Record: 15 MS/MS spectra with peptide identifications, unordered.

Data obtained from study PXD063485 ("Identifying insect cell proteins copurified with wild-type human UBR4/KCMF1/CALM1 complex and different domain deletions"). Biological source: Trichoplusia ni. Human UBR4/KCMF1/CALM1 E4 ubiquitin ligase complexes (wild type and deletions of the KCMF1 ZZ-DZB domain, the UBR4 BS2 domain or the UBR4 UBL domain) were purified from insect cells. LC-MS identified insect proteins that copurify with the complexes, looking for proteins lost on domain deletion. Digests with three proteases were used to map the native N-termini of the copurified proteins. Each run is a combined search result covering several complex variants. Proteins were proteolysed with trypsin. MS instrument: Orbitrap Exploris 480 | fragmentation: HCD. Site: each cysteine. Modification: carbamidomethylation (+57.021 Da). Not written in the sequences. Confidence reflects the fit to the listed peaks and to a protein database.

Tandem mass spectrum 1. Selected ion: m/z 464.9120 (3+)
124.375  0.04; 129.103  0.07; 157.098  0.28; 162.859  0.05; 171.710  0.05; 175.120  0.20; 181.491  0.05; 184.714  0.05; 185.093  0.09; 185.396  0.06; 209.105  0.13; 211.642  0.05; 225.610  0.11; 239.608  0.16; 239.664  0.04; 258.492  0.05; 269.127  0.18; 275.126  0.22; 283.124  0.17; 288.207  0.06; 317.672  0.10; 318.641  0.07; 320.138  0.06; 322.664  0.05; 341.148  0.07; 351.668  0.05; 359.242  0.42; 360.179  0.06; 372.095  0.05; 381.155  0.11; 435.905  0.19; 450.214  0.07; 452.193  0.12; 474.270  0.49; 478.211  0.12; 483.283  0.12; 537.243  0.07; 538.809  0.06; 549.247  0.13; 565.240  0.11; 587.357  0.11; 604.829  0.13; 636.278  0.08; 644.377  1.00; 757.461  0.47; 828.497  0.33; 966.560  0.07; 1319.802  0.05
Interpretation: SPDQHALGLDALR
Probability: 0.99
Share of listed intensity explained: 74% | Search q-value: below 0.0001 | Measured neutral mass: 1391.714 Da
Fragment ions: y1+ at 175.120; y2+ at 288.207; y3+ at 359.242; y4+ at 474.270; y5+ at 587.357; y6+ at 644.377; y7+ at 757.461; y8+ at 828.497; y9++ at 483.283; y11++ at 604.829; y12+++ at 435.905; b2+ at 185.093; b5+ at 565.240; b5++ at 283.124; b6+ at 636.278; b6++ at 318.641; a2+ at 157.098; a5+ at 537.243; int. HA at 209.105; int. PDQ at 341.148; int. DQH at 381.155; int. DQHA at 452.193; int. PDQH at 478.211; int. PDQHA at 549.247

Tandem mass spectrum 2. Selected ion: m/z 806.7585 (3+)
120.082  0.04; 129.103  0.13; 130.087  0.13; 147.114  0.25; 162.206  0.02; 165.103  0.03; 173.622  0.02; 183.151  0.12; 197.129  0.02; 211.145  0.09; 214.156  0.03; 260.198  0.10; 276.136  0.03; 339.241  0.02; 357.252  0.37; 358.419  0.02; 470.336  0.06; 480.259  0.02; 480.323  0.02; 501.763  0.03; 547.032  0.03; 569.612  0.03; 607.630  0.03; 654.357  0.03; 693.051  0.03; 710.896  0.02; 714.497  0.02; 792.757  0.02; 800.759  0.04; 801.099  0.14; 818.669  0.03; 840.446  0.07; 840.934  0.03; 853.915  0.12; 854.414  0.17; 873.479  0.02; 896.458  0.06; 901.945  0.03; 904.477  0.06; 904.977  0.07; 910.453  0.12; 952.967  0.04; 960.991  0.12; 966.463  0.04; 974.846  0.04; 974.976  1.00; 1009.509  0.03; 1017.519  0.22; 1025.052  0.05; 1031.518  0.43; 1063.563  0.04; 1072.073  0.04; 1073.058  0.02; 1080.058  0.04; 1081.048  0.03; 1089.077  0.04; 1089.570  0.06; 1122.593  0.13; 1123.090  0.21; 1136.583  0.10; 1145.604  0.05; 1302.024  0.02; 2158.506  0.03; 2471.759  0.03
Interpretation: FQSTPRRELPCYGNLELPLK
Probability: 0.90
Share of listed intensity explained: 64% | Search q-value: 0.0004 | Measured neutral mass: 2417.254 Da
Fragment ions: y1+ at 147.114; y2+ at 260.198; y3+ at 357.252; y4+ at 470.336; y18++ at 1072.073; b2+ at 276.136; b7+ at 873.479; b8++ at 501.763; b14++ at 853.915; b15++ at 910.453; b16++ at 974.976; b17++ at 1031.518; b19++ at 1136.583; y1-H2O+ at 129.103; y1-NH3+ at 130.087; y3-H2O+ at 339.241; y18-NH3++ at 1063.563; b15-NH3++ at 901.945; b16-NH3++ at 966.463; prec-H2O+++ at 800.759; int. LP-CO at 183.151; int. LP at 211.145; immonium F at 120.082; b14++ M+1 at 854.414

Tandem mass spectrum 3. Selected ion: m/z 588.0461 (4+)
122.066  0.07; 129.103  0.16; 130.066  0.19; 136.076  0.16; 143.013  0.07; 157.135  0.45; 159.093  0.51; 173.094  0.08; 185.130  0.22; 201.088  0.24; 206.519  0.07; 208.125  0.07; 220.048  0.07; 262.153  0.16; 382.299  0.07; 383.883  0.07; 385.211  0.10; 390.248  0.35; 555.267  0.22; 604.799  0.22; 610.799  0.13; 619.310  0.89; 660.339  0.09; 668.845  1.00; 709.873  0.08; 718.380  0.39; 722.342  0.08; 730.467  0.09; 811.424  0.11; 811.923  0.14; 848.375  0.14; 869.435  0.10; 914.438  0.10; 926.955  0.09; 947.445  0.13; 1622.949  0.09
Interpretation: ALAELDDWVVGAWFDRDSRK
Probability: 0.90
Share of listed intensity explained: 70% | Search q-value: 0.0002 | Measured neutral mass: 2348.155 Da
Fragment ions: y3+ at 390.248; y10++ at 619.310; y11++ at 668.845; y12++ at 718.380; y13++ at 811.424; b2+ at 185.130; b4+ at 385.211; b8+ at 914.438; y1-H2O+ at 129.103; y10-NH3++ at 610.799; y11-NH3++ at 660.339; y12-NH3++ at 709.873; a2+ at 157.135; int. AE-CO at 173.094; int. AE at 201.088; immonium W at 159.093; y13++ M+1 at 811.923

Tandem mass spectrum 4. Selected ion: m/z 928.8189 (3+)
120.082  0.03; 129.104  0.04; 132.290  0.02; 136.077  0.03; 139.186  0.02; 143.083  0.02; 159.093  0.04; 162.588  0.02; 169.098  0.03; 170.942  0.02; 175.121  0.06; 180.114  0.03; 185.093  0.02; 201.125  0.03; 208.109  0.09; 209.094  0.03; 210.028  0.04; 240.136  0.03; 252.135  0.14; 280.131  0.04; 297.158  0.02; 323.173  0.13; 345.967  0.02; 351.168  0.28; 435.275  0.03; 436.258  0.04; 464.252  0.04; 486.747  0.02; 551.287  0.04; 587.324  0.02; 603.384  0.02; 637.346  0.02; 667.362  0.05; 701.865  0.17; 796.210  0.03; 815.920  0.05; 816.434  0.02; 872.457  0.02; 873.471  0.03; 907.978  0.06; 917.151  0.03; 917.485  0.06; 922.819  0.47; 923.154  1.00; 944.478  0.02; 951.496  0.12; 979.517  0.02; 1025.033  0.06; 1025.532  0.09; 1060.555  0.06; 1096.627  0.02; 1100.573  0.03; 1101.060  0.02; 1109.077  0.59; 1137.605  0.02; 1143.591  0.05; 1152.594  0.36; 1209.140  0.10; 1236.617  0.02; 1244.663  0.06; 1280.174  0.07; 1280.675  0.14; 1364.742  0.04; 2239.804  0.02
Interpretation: QPAALSPAFSALLDECPRGAETLLTR
Probability: 0.99
Share of listed intensity explained: 82% | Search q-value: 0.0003 | Measured neutral mass: 2783.435 Da
Fragment ions: y1+ at 175.121; y5+ at 603.384; y11++ at 637.346; y12++ at 701.865; y14++ at 815.920; y15++ at 872.457; y16++ at 907.978; y17++ at 951.496; y18++ at 1025.033; y19++ at 1060.555; y20++ at 1109.077; y21++ at 1152.594; y22++ at 1209.140; y23++ at 1244.663; y24++ at 1280.174; b3+ at 297.158; y10-NH3+ at 1096.627; y20-NH3++ at 1100.573; y21-H2O++ at 1143.591; b2-H2O+ at 208.109; b2-NH3+ at 209.094; b3-NH3+ at 280.131; b4-NH3+ at 351.168; b5-NH3+ at 464.252; b6-NH3+ at 551.287; b12-NH3+ at 1137.605; b14-H2O+ at 1364.742; prec-H2O+++ at 922.819; prec-NH3+++ at 923.154; int. AA at 143.083; int. PA at 169.098; int. SP at 185.093; int. LS at 201.125; int. PAA at 240.136; int. PAFSAL at 587.324; immonium F at 120.082; y18++ M+1 at 1025.532; y24++ M+1 at 1280.675

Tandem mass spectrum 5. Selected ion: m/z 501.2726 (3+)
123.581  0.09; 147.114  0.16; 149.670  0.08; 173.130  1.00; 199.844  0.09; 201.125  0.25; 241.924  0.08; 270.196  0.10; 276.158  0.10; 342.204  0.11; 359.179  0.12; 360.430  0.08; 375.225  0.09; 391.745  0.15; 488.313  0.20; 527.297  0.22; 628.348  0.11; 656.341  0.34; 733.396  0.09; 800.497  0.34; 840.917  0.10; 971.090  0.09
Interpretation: RLQEELNMLVEK
Probability: 0.99
Share of listed intensity explained: 41% | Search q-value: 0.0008 | Measured neutral mass: 1500.796 Da
Fragment ions: y1+ at 147.114; y2+ at 276.158; y3+ at 375.225; y4+ at 488.313; y6+ at 733.396; b2+ at 270.196; b4+ at 527.297; b5+ at 656.341; a5+ at 628.348; int. LVE at 342.204; int. LNM at 359.179

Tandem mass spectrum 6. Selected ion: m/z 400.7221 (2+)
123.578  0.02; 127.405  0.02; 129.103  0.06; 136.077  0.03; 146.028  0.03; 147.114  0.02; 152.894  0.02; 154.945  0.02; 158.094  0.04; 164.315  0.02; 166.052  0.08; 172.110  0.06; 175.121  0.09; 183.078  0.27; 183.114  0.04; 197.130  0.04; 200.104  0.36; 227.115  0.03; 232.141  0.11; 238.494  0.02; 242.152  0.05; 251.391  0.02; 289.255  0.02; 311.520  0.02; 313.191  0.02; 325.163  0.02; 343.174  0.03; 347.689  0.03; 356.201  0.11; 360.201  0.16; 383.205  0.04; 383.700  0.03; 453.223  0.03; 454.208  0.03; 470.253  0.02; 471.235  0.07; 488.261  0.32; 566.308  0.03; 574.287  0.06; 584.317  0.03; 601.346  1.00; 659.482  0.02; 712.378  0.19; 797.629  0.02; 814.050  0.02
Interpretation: AQLQQGR
Probability: 0.99
Share of listed intensity explained: 75% | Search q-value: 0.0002 | Measured neutral mass: 799.430 Da
Fragment ions: y1+ at 175.121; y2+ at 232.141; y3+ at 360.201; y4+ at 488.261; y5+ at 601.346; b2+ at 200.104; b3+ at 313.191; y1-NH3+ at 158.094; y3-NH3+ at 343.174; y4-H2O+ at 470.253; y4-NH3+ at 471.235; y5-NH3+ at 584.317; y6-NH3+ at 712.378; b2-NH3+ at 183.078; a2+ at 172.110; int. QL at 242.152

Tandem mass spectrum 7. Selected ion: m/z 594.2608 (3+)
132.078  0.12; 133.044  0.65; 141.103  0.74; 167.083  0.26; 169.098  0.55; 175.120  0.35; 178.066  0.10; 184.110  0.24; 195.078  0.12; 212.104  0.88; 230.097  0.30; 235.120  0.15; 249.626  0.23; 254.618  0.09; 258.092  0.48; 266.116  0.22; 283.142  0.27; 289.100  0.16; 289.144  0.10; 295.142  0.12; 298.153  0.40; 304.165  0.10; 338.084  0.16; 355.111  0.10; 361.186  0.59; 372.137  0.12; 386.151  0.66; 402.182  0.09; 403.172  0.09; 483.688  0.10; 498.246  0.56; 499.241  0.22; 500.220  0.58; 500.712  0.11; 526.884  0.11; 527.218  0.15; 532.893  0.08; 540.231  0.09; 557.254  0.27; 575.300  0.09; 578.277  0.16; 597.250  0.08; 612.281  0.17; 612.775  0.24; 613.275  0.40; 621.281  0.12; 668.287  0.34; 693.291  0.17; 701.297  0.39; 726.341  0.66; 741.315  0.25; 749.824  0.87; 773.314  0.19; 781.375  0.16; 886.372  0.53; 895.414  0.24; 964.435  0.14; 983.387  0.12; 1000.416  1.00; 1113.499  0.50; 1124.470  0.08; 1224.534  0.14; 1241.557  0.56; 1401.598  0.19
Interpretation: APNPCQLNCMPHGER
Probability: 0.98
Share of listed intensity explained: 86% | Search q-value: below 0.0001 | Measured neutral mass: 1779.761 Da
Fragment ions: y1+ at 175.120; y2+ at 304.165; y3+ at 361.186; y4+ at 498.246; y4++ at 249.626; y5++ at 298.153; y6+ at 726.341; y7+ at 886.372; y8+ at 1000.416; y8++ at 500.712; y9+ at 1113.499; y9++ at 557.254; y10+ at 1241.557; y10++ at 621.281; y11+ at 1401.598; y11++ at 701.297; y12++ at 749.824; y12+++ at 500.220; b2+ at 169.098; b3+ at 283.142; b5+ at 540.231; b6+ at 668.287; b7+ at 781.375; b8+ at 895.414; y5-NH3+ at 578.277; y8-NH3+ at 983.387; y10-NH3+ at 1224.534; y10-H2O++ at 612.281; y10-NH3++ at 612.775; y12-NH3++ at 741.315; b3-NH3+ at 266.116; a2+ at 141.103; int. PN-CO at 184.110; int. PN at 212.104; int. PC-CO at 230.097; int. PH at 235.120; int. PC at 258.092; int. CQ at 289.100; int. NPC at 372.137; int. PCQ at 386.151; int. CQL at 402.182; int. PCQL at 499.241; int. PNPCQ at 597.250; int. PCQLNC at 773.314; immonium C(cam) at 133.044

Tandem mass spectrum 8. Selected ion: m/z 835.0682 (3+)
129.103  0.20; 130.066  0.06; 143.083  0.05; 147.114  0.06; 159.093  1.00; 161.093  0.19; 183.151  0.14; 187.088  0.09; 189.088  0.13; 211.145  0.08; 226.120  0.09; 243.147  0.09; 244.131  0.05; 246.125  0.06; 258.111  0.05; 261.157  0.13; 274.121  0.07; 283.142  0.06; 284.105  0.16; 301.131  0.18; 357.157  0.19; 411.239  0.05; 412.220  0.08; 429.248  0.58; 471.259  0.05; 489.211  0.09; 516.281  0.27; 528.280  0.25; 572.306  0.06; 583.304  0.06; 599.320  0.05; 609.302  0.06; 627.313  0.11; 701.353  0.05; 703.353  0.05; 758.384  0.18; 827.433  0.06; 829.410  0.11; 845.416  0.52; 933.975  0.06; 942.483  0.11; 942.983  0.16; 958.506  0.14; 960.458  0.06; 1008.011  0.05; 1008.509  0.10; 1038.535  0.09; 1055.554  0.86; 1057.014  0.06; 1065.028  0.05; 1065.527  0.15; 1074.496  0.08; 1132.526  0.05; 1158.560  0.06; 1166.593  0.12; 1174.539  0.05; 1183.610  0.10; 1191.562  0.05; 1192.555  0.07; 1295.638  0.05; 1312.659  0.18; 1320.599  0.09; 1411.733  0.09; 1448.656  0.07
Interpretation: TSWNMTENKVEQPLSNQSPANK
Probability: 0.99
Share of listed intensity explained: 86% | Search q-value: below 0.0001 | Measured neutral mass: 2502.183 Da
Fragment ions: y1+ at 147.114; y2+ at 261.157; y4+ at 429.248; y5+ at 516.281; y7+ at 758.384; y8+ at 845.416; y9+ at 958.506; y10+ at 1055.554; y10++ at 528.280; y11+ at 1183.610; y12+ at 1312.659; y13+ at 1411.733; y15++ at 827.433; y17++ at 942.483; y18++ at 1008.011; y19++ at 1065.028; b2+ at 189.088; b4+ at 489.211; b10+ at 1191.562; b11+ at 1320.599; b12+ at 1448.656; y1-H2O+ at 129.103; y2-H2O+ at 243.147; y2-NH3+ at 244.131; y4-H2O+ at 411.239; y4-NH3+ at 412.220; y6-NH3+ at 627.313; y10-NH3+ at 1038.535; y11-NH3+ at 1166.593; y11-H2O++ at 583.304; y12-NH3+ at 1295.638; y17-NH3++ at 933.975; b3-H2O+ at 357.157; a2+ at 161.093; int. PL-CO at 183.151; int. PL at 211.145; int. QP at 226.120; int. SW-CO at 246.125; int. EQ at 258.111; int. SW at 274.121; int. PAN at 283.142; int. WN at 301.131; int. ENKV at 471.259; immonium W at 159.093; y17++ M+1 at 942.983; y18++ M+1 at 1008.509; b10+ M+1 at 1192.555

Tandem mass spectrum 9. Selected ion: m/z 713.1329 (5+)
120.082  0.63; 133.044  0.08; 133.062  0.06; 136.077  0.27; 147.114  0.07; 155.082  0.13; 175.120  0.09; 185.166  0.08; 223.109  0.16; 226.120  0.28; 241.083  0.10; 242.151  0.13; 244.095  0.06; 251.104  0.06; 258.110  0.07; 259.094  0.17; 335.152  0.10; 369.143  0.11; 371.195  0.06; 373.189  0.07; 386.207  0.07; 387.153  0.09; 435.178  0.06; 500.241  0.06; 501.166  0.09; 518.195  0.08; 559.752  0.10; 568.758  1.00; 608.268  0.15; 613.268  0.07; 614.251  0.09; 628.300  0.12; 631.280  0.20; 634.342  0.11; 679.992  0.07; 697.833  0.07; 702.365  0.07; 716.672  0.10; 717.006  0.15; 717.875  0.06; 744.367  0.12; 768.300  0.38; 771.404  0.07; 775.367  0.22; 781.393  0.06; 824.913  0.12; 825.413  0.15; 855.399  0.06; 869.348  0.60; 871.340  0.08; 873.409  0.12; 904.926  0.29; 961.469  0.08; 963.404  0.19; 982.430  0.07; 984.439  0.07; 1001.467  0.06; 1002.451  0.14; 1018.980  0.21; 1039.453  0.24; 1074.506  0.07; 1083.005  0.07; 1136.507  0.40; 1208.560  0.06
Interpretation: IQEEQFPQFSYQDICSSAHSALSHHSALTDK
Probability: 0.99
Share of listed intensity explained: 35% | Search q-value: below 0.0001 | Measured neutral mass: 3560.628 Da
Fragment ions: y1+ at 147.114; y6+ at 634.342; y7+ at 771.404; y7++ at 386.207; y13++ at 702.365; y15++ at 781.393; y16++ at 824.913; y17++ at 904.926; y18++ at 961.469; y19++ at 1018.980; y20++ at 1083.005; b2+ at 242.151; b3+ at 371.195; b4+ at 500.241; b5+ at 628.300; b6+ at 775.367; y20-NH3++ at 1074.506; b7-NH3+ at 855.399; int. QEE-H2O at 369.143; int. QFP at 373.189; int. QEE at 387.153; immonium F at 120.082; immonium C(cam) at 133.044; immonium Y at 136.077; y16++ M+1 at 825.413

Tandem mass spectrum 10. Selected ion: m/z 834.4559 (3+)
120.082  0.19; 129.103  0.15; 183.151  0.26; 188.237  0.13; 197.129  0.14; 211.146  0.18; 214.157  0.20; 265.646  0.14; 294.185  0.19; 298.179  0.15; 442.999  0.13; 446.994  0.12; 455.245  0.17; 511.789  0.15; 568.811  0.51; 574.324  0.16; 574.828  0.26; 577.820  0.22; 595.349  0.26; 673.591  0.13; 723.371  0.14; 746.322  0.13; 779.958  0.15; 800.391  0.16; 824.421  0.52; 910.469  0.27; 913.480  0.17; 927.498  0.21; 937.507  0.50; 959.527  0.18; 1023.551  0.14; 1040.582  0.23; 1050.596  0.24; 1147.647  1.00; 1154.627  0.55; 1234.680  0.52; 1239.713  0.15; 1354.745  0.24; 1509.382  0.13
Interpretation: QLLAREDTLNISPILNDTSIFK
Probability: 0.90
Share of listed intensity explained: 76% | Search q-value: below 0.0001 | Measured neutral mass: 2500.346 Da
Fragment ions: y2+ at 294.185; y5+ at 595.349; y5++ at 298.179; y7+ at 824.421; y8+ at 937.507; y9+ at 1050.596; y10+ at 1147.647; y10++ at 574.324; y11+ at 1234.680; b8+ at 927.498; b9+ at 1040.582; b10+ at 1154.627; b10++ at 577.820; b12+ at 1354.745; y1-H2O+ at 129.103; b8-NH3+ at 910.469; b8-H2O++ at 455.245; b9-NH3+ at 1023.551; b9-H2O++ at 511.789; b10-H2O++ at 568.811; a2+ at 214.157; int. PI-CO at 183.151; int. PI at 211.146; immonium F at 120.082

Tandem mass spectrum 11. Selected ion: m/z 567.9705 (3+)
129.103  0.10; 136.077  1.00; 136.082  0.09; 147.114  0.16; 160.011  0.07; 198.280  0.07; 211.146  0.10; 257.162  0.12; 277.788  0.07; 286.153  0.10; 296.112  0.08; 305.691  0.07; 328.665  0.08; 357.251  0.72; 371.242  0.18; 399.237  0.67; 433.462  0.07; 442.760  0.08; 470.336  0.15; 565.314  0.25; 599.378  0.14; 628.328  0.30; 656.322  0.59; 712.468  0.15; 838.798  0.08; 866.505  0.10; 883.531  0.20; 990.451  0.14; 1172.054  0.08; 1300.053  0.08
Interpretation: RELPCYGNLELPLK
Probability: 0.99
Share of listed intensity explained: 80% | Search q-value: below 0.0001 | Measured neutral mass: 1700.890 Da
Fragment ions: y1+ at 147.114; y3+ at 357.251; y4+ at 470.336; y5+ at 599.378; y6+ at 712.468; y8+ at 883.531; b2+ at 286.153; b3+ at 399.237; b5+ at 656.322; b5++ at 328.665; b8+ at 990.451; y1-H2O+ at 129.103; y8-NH3+ at 866.505; a3+ at 371.242; a5+ at 628.328; int. LP at 211.146; immonium Y at 136.077

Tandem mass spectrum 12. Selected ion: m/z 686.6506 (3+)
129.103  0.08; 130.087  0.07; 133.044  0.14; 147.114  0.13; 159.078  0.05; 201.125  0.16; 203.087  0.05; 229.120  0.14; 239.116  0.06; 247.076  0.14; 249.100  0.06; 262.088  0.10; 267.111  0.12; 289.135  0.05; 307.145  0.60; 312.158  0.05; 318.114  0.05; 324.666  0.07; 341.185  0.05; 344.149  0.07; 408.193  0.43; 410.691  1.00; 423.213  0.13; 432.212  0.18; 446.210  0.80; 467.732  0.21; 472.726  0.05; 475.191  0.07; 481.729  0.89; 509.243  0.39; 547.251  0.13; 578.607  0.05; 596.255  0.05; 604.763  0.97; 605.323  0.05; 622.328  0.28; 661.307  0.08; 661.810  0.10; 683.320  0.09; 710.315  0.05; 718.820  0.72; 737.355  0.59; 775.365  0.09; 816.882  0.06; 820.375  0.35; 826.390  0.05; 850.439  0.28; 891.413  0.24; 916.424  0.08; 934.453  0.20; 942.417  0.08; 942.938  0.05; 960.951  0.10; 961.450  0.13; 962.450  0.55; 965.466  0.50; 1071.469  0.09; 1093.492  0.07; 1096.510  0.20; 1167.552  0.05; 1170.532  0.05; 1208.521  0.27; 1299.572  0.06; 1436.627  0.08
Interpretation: HERPQGDAAMDIDLTTCK
Probability: 0.99
Share of listed intensity explained: 91% | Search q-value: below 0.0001 | Measured neutral mass: 2056.930 Da
Fragment ions: y1+ at 147.114; y2+ at 307.145; y3+ at 408.193; y4+ at 509.243; y5+ at 622.328; y6+ at 737.355; y7+ at 850.439; y8+ at 965.466; y9+ at 1096.510; y10+ at 1167.552; y17++ at 960.951; b2+ at 267.111; b3+ at 423.213; b5++ at 324.666; b7+ at 820.375; b7++ at 410.691; b8+ at 891.413; b8++ at 446.210; b9+ at 962.450; b9++ at 481.729; b10+ at 1093.492; b10++ at 547.251; b11+ at 1208.521; b11++ at 604.763; b12++ at 661.307; b13+ at 1436.627; b13++ at 718.820; b14++ at 775.365; y1-H2O+ at 129.103; y1-NH3+ at 130.087; y2-H2O+ at 289.135; b2-H2O+ at 249.100; b9-H2O++ at 472.726; b11-NH3++ at 596.255; b15-H2O++ at 816.882; a2+ at 239.116; a9+ at 934.453; int. DI-CO at 201.125; int. AM at 203.087; int. DI at 229.120; int. MD at 247.076; int. TC at 262.088; int. AMD at 318.114; int. DID at 344.149; int. MDID at 475.191; immonium C(cam) at 133.044; b12++ M+1 at 661.810; y17++ M+1 at 961.450

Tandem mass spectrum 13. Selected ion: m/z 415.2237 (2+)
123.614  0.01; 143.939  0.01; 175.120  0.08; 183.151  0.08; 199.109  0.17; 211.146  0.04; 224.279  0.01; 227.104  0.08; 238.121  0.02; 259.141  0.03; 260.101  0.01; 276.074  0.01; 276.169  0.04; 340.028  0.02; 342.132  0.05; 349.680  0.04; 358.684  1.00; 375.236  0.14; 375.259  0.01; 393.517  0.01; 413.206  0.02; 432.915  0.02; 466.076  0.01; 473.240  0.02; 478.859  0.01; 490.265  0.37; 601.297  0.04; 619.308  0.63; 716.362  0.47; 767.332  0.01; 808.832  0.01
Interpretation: LPEDVTR
Probability: 0.99
Share of listed intensity explained: 94% | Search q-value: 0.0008 | Measured neutral mass: 828.433 Da
Fragment ions: y1+ at 175.120; y2+ at 276.169; y3+ at 375.236; y4+ at 490.265; y5+ at 619.308; y6+ at 716.362; y6++ at 358.684; b2+ at 211.146; y2-NH3+ at 259.141; y4-NH3+ at 473.240; y5-H2O+ at 601.297; y6-H2O++ at 349.680; a2+ at 183.151; int. PE-CO at 199.109; int. PE at 227.104; int. PED at 342.132

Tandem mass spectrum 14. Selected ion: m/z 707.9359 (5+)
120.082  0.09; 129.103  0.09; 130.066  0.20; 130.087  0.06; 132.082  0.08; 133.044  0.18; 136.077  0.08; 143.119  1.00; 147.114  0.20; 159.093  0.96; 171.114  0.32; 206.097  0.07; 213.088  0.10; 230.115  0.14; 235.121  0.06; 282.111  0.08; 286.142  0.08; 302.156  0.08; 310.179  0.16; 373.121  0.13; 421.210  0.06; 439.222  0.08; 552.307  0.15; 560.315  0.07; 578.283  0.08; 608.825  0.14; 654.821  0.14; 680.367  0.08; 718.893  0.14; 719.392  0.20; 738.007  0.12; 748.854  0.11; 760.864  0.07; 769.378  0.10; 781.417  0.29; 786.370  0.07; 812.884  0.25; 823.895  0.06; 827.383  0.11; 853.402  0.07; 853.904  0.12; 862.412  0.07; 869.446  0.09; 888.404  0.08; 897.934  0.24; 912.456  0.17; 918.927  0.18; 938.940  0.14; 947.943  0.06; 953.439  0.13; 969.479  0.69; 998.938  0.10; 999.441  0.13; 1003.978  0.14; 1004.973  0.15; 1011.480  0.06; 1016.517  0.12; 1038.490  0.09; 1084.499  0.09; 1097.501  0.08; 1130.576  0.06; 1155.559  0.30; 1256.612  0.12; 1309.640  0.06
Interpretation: GIMGQPTCHTHPHLVQPDCLTWGMTQLEYK
Probability: 0.90
Share of listed intensity explained: 59% | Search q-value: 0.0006 | Measured neutral mass: 3534.643 Da
Fragment ions: y1+ at 147.114; y2+ at 310.179; y3+ at 439.222; y4+ at 552.307; y5+ at 680.367; y6+ at 781.417; y7+ at 912.456; y8+ at 969.479; y9+ at 1155.559; y9++ at 578.283; y10+ at 1256.612; b2+ at 171.114; b3+ at 302.156; b16++ at 897.934; b18++ at 1003.978; y1-H2O+ at 129.103; y1-NH3+ at 130.087; y3-H2O+ at 421.210; a2+ at 143.119; int. PD at 213.088; int. TQ at 230.115; int. HP at 235.121; int. PDC at 373.121; immonium C(cam) at 133.044; immonium Y at 136.077; immonium W at 159.093

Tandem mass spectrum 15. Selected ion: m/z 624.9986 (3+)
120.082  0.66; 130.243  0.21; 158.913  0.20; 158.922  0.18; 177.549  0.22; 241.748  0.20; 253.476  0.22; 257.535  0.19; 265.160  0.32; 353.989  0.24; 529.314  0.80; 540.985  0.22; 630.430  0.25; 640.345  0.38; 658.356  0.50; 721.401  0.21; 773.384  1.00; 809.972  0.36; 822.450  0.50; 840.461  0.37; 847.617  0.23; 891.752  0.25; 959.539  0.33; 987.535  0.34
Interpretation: TGPRDLISFLDEPSGIR
Probability: 0.90
Share of listed intensity explained: 62% | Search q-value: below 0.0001 | Measured neutral mass: 1871.974 Da
Fragment ions: y5+ at 529.314; y5++ at 265.160; y6+ at 658.356; y7+ at 773.384; b6+ at 640.345; b8+ at 840.461; b9+ at 987.535; b8-H2O+ at 822.450; a9+ at 959.539; immonium F at 120.082